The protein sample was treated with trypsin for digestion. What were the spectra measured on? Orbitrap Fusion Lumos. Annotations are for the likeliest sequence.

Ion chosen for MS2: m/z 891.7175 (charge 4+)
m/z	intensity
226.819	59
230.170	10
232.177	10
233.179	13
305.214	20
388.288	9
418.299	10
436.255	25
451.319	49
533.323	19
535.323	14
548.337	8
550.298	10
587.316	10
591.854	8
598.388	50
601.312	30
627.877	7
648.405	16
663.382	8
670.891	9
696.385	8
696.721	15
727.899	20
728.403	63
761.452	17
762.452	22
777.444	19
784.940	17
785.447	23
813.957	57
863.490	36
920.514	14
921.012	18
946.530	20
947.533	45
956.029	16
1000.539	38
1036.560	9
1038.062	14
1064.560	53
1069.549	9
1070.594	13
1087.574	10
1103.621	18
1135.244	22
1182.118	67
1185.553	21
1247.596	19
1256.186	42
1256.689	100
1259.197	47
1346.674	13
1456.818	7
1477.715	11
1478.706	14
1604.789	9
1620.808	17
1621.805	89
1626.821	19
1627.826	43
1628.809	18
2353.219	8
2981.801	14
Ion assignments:
whole tag	305.214
b1	436.255
b2	535.323
b8 2+	601.312
b3	648.405
b14 3+	696.385
b14 3+ M+1	696.721
b4	777.444
y10	1000.539
a7	1036.560
b7	1064.560
y17 2+	1069.549
y11	1087.574
y20 2+	1182.118
y12	1247.596
y13	1346.674
y14	1477.715
y14 M+1	1478.706
Likeliest peptide: [+304.2071]-MVLETGEHPGALK[+304.2071]DMVC[+57.0215]SPGGTTIEAVR
Certainty: highly likely, 90%
PTMs: a TMTpro tag on the N-terminus, a TMTpro tag on K13 and carbamidomethylation on C17
Molecular formula: C140[13C]14H257N37[15N]4O48S3
Calculated monoisotopic mass: 3562.8443 Da
Stretches of unproven order: T5-E7, P9-A11, L12-D14, P19-R28